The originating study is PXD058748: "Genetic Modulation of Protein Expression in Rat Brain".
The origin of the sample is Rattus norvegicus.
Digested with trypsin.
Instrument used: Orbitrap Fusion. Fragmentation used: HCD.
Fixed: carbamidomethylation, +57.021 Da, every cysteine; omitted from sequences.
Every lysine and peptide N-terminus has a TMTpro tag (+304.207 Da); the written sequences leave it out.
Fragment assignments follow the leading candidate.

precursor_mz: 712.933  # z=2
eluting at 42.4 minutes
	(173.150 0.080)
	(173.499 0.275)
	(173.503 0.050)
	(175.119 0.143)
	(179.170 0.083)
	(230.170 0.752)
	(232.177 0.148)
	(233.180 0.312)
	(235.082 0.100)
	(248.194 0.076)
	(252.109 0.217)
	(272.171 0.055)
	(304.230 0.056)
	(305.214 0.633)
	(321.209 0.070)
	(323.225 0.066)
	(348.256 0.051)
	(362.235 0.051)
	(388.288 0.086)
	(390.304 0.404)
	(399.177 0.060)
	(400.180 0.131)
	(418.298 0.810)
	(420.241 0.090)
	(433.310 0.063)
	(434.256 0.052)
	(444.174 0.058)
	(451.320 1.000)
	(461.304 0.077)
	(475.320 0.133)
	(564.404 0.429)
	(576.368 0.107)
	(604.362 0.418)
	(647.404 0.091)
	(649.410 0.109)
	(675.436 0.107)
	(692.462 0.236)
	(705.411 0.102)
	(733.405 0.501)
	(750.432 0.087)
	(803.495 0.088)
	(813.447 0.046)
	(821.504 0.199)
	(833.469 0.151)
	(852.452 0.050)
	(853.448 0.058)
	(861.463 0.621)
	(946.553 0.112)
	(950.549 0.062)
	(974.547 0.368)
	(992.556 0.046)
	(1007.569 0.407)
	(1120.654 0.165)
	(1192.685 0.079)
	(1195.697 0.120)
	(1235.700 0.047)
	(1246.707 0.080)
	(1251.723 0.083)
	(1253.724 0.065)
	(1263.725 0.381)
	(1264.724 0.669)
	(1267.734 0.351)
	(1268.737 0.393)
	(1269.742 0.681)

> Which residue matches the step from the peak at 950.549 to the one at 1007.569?
A difference of 57.020 is observed; it matches glycine (G), residue mass 57.021.

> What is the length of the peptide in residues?
The peptide has 7 residues.

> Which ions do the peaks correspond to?
451.320 -> y1 +K | 564.404 -> y2 +L | 692.462 -> y3 +Q | 821.504 -> y4 +E | 950.549 -> y5 +E | 1007.569 -> y6 +G | 418.298 -> b1 +L | 475.320 -> b2 +G | 604.362 -> b3 +E | 733.405 -> b4 +E | 861.463 -> b5 +Q | 974.547 -> b6 +L | 433.310 -> y1-H2O | 675.436 -> y3-NH3 | 803.495 -> y4-H2O | 390.304 -> a1 | 576.368 -> a3 | 705.411 -> a4 | 833.469 -> a5 | 946.553 -> a6 | 444.174 -> internal-GEEQ | 305.214 -> whole tag

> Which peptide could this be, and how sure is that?
- LGEEQLK [good, 85%]
- LGEEQIK [speculative, 15%]
The I/L forms fit the peaks equally well.

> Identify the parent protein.
Protein Shroom2 (Shroom2, Q7TP36), residues 1405 to 1411; the same sequence is also encoded elsewhere (other genes: 2).